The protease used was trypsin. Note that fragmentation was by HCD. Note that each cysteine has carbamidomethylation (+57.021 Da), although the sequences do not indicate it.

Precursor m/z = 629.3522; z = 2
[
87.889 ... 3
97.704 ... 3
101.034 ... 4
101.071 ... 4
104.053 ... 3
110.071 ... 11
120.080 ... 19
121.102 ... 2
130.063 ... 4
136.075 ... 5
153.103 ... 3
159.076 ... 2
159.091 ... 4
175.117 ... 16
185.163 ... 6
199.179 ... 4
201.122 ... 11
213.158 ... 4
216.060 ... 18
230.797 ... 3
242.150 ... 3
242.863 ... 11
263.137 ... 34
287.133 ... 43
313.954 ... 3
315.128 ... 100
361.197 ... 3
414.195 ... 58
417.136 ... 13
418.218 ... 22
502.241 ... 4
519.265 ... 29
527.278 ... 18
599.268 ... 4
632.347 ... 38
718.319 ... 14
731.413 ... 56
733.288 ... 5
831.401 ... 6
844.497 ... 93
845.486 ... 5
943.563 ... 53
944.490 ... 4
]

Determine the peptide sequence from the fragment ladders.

The precursor ion (m/z 629.3522, charge 2+) has a neutral mass of 1256.690 Da.

For the y series, read from the C-terminus and start from water plus a proton (19.018):
y1 175.117: +156.099 = R
y2 361.197: +186.080 = W
y3 418.218: +57.021 = G
y4 519.265: +101.047 = T
y5 632.347: +113.082 = L/I
y6 731.413: +99.066 = V
y7 844.497: +113.084 = L/I
y8 943.563: +99.066 = V
From: last y ion; to: whole peptide (MH+); difference: 314.13 = a mass that would fit Q + W

b ladder, read from the N-terminal end, beginning with a proton (1.007):
b1 101.034: +100.027 = G with the terminal +43.01
b2 216.060: +115.026 = D
b3 315.128: +99.068 = V
b4 414.195: +99.067 = V
b5 527.278: +113.083 = L/I

The peptide in the match is [Carbamyl]-GDVVIVLTGWR, at 1256.688 Da by calculation. These steps cannot tell L from I.

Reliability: 99%
Fragment ions:
315.128	b3
844.497	y7
414.195	b4
731.413	y6
943.563	y8
287.133	a3
632.347	y5
519.265	y4
418.218	y3
216.060	b2
527.278	b5
175.117	y1
185.163	internal VI-CO
101.034	b1
213.158	internal VI
502.241	y4-NH3
159.091	imm W
361.197	y2
159.076	internal TG